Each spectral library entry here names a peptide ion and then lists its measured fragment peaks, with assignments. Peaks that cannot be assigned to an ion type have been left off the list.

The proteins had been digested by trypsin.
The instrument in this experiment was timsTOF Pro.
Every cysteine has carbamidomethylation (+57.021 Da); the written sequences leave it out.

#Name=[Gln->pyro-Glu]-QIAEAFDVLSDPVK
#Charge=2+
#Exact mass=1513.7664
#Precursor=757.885
1219.61 ... 101 (y11)
1090.56 ... 699 (y10)
1020.53 ... 634 (y9 iso1)
1019.53 ... 607 (y9)
1001.52 ... 57 (y9-H2O)
872.46 ... 811 (y8)
857.40 ... 58 (b8)
658.37 ... 1000 (y6)
643.30 ... 179 (b6)
636.82 ... 74 (y12-H2O(2+))
545.29 ... 647 (y5)
496.23 ... 994 (b5)
425.20 ... 482 (b4)
343.23 ... 353 (y3)
296.16 ... 63 (b3)
272.12 ... 276 (int(AEA))
201.09 ... 81 (int(AE))
Posterior probability: 99%